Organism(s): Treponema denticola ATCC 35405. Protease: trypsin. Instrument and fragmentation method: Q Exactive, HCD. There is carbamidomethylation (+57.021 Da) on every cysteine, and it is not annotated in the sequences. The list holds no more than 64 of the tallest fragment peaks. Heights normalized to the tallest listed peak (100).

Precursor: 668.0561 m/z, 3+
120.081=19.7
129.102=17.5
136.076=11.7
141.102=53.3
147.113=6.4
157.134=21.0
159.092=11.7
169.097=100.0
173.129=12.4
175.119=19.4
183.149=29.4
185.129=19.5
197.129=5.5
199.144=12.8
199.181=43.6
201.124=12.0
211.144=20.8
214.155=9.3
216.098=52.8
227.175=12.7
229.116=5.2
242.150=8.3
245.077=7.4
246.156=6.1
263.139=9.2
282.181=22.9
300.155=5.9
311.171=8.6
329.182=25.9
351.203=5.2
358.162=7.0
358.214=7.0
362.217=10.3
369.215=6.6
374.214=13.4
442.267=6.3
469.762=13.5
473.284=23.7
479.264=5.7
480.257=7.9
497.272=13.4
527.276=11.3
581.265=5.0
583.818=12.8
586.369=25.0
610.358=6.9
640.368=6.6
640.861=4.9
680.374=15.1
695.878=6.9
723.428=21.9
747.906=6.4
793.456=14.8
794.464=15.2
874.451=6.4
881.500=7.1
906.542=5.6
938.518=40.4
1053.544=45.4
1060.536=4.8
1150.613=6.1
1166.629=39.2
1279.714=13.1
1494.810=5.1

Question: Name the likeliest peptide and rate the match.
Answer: LLPAISQIIDGSAHLVQAR - 99%

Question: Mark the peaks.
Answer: 175.119 y1; 246.156 y2; 374.214 y3; 473.284 y4; 586.369 y5; 362.217 y6++; 794.464 y7; 881.500 y8; 938.518 y9; 469.762 y9++; 1053.544 y10; 527.276 y10++; 1166.629 y11; 583.818 y11++; 1494.810 y14; 747.906 y14++; 227.175 b2; 695.878 y13-NH3++; 199.181 a2; 216.098 int. GSA; 282.181 int. LPA; 311.171 int. ISQ-H2O; 329.182 int. ISQ; 369.215 int. PAIS; 442.267 int. ISQI; 497.272 int. PAISQ; 610.358 int. PAISQI
Probably mixed in: ALDELISLGFTR [z=2] - 185.129 b2; 300.155 b3; 480.257 y4; 680.374 y6; 793.456 y7; 906.542 y8; 1150.613 y10